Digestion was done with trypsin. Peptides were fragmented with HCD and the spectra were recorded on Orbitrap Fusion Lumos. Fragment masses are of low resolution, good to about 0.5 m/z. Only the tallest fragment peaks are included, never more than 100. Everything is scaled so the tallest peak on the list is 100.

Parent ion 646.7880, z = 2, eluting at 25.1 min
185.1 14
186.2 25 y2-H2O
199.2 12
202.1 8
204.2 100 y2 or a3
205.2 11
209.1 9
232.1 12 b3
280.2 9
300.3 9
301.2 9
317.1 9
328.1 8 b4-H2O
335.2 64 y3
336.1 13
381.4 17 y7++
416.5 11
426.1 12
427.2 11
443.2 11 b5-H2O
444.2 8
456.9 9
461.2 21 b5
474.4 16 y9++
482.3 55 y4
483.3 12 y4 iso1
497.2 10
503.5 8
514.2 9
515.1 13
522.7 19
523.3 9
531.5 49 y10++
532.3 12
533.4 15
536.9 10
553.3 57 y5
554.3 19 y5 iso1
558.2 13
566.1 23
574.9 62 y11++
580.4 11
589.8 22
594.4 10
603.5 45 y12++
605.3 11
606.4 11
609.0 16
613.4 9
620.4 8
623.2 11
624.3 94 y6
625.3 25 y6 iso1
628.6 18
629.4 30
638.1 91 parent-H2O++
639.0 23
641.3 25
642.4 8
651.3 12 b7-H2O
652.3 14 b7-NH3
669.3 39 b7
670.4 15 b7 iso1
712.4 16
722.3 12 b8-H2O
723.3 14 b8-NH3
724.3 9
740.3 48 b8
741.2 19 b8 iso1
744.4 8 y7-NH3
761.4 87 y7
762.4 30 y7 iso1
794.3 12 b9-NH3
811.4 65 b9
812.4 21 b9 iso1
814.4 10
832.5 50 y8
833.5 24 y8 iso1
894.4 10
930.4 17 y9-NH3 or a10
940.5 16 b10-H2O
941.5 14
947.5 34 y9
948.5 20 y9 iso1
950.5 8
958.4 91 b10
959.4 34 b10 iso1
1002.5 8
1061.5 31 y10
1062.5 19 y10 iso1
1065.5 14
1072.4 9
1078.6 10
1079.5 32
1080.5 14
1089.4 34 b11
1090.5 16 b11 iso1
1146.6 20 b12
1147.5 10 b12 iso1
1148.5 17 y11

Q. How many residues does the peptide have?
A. The peptide is 13 residues long.

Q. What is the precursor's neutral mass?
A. The expression (m/z − 1.00728) × 2 evaluates to 1291.561 Da.

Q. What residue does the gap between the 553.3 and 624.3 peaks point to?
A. The spacing comes out at 71.0. That corresponds to alanine (A), residue mass 71.0.

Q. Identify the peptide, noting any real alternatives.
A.
1. SGSNDAHAAFMGK (very strong)